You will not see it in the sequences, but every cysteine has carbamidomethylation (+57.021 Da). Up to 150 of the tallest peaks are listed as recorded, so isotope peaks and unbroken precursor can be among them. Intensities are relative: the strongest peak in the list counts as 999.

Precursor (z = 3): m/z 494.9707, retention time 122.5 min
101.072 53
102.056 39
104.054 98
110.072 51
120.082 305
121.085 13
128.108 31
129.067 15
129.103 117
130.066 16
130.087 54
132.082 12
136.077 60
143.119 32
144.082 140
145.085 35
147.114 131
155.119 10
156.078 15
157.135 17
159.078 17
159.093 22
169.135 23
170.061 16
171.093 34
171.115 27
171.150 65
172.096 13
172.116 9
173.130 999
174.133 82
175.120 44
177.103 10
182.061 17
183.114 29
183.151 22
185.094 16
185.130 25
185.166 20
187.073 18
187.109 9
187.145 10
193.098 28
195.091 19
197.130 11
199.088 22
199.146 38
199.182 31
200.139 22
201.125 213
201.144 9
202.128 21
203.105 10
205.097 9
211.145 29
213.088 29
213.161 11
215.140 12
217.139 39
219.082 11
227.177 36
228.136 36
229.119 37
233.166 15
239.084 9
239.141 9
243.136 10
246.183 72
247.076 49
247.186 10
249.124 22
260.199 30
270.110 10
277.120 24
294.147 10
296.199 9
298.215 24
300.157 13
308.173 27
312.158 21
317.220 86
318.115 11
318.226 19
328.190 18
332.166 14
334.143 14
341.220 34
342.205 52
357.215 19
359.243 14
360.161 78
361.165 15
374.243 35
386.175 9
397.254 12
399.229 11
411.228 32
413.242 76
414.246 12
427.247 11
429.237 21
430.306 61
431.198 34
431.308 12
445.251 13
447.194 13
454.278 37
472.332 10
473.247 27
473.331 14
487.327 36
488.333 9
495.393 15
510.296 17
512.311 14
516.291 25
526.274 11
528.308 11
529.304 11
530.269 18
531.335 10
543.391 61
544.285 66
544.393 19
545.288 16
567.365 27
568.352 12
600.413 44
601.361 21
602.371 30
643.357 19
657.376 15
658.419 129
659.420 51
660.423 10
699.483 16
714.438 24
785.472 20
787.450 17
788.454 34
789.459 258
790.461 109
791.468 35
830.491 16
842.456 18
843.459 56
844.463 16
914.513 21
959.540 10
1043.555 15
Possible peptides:
#1 VVETVQQVLINLK | 90%
Mods: none
Chemical formula: C67H119N17O20
Calculated monoisotopic mass: 1481.8817 Da
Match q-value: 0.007
Protein's organism: Candida albicans
Order not fixed by the main ion series: none
Peak assignments: 147.114 [y1]; 129.103 [y1-18]; 171.150 [a2]; 130.087 [y1-17]; 101.072 [Imm-Q]; 600.413 [y5]; 102.056 [Imm-E]; 199.146 [b2]; 487.327 [y4]; 374.243 [y3]; 411.228 [b4-18]; 260.199 [y2]; 429.237 [b4]; 357.215 [y3-17]; 328.190 [b3]; 510.296 [b5-18]; 699.483 [y6]; 528.308 [b5]; 488.333 [y4+i]
Probable second peptide in the scan: SLMDILAVK (2+, m/z 495.29): 201.125 [b2]; 246.183 [y2]; 317.220 [y3]; 332.166 [b3]; 430.306 [y4]; 447.194 [b4]; 543.391 [y5]; 658.419 [y6]; 789.459 [y7]

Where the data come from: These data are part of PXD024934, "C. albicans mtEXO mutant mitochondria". Organism(s): Candida albicans. Conditions of this sample: material: isolated mitochondria; extract: FASP trypsin digest. The peptides come from proteins digested with trypsin. The instrument was LTQ Orbitrap Elite, and the fragmentation method was HCD.